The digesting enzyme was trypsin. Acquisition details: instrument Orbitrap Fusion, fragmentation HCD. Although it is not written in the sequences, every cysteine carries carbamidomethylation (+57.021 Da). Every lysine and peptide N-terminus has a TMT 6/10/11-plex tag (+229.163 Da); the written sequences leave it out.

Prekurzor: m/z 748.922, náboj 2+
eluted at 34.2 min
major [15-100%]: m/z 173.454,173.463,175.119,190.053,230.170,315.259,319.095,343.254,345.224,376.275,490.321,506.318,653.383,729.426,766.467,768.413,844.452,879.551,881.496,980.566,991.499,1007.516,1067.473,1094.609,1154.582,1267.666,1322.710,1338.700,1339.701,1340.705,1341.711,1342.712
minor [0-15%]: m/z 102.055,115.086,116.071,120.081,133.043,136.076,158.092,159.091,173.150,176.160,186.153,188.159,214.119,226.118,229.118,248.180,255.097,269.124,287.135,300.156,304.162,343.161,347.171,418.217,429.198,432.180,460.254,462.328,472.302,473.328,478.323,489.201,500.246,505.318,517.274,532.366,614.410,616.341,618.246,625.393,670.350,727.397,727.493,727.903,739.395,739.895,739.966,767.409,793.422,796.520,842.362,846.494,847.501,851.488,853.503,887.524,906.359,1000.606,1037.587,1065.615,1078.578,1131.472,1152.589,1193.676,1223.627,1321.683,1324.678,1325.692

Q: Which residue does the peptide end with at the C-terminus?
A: R, that is, arginine.

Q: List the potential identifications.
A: LFYDLVGGVER
Estimated confidence: confident, 99%

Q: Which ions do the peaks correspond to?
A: immonium E = 102.055, immonium F = 120.081, immonium Y = 136.076, y1-NH3 = 158.092, y1 = 175.119, VGG internal = 214.119, DL internal = 229.118, whole tag = 230.170, y2-NH3 = 287.135, y2 = 304.162, a1 = 315.259, GGVE internal = 343.161, b1 = 343.254, y4 = 460.254, a2 = 462.328, b2 = 490.321, y5-NH3 = 500.246, y5 = 517.274, y6 = 616.341, a3 = 625.393, b3 = 653.383, y7 = 729.426, b4 = 768.413, y8 = 844.452, a5 = 853.503, b5 = 881.496, b6 = 980.566, y9 = 1007.516, b7 = 1037.587, b8 = 1094.609, y10 = 1154.582, b9 = 1193.676, b10 = 1322.710